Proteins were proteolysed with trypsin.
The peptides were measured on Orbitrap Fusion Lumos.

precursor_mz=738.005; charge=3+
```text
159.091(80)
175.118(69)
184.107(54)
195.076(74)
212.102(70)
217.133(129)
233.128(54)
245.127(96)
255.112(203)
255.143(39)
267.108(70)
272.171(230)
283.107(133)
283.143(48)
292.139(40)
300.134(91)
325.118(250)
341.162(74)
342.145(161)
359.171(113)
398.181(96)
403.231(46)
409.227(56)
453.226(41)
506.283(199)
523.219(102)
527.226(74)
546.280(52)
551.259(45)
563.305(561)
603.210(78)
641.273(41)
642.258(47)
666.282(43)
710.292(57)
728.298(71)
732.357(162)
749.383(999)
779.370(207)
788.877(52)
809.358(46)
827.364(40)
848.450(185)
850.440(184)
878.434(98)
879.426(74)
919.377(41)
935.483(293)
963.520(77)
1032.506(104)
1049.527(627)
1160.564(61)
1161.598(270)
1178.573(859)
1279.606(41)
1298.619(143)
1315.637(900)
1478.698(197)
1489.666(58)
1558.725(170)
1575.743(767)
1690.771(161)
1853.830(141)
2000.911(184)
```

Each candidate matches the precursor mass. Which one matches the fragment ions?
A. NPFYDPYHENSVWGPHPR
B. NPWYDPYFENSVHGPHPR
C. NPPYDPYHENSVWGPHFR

Option A. Ion types: b and y; matched: 18 for A, 8 for B and 3 for C.

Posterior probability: 99%
Fragment matches:
ion	m/z
imm. W	159.09
y1	175.12
a2	184.11
b2-NH3	195.08
b2	212.10
PF-CO internal	217.13
PF internal	245.13
y2-NH3	255.14
HE internal	267.11
y2	272.17
GPH internal	292.14
b3-H2O	341.16
b3-NH3	342.15
b3	359.17
PYH internal	398.18
y3	409.23
y4	506.28
PFYD internal	523.22
PYHE internal	527.23
y5-NH3	546.28
y5	563.31
PYHENS internal	728.30
y6-NH3	732.36
y6	749.38
y13-H2O^2	779.37
y7	848.45
y8	935.48
y9-NH3	1032.51
y9	1049.53
y10-H2O	1160.56
y10	1178.57
y11	1315.64
y12	1478.70
y13-NH3	1558.73
y13	1575.74
y14	1690.77
y15	1853.83
y16	2000.91